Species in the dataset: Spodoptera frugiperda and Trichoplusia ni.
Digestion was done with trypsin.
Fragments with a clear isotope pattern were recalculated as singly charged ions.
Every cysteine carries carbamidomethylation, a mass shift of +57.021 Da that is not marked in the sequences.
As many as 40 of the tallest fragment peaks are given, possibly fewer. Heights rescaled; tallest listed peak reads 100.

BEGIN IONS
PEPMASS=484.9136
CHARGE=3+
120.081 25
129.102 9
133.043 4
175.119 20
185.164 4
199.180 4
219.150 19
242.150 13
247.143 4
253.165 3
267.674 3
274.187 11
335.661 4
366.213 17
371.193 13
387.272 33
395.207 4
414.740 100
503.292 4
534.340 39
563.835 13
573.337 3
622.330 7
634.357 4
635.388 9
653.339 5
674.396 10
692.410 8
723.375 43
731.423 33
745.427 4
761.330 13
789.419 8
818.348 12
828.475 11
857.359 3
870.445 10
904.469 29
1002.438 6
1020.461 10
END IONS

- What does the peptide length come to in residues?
  Length: 12 residues.

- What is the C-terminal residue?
  R, that is, arginine.

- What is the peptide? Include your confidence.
  LRDTCDGTFLVR
Confidence in the match: 99%

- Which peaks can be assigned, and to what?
  175.12: y1, 274.19: y2, 387.27: y3, 534.34: y4, 267.67: y4(2+), 635.39: y5, 692.41: y6, 761.33: b6, 818.35: b7, 674.40: y6-H2O, 789.42: y7-H2O, 253.17: b2-NH3, 120.08: Imm-F, 133.04: Imm-C(cam)

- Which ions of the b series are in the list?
  b6 and b7.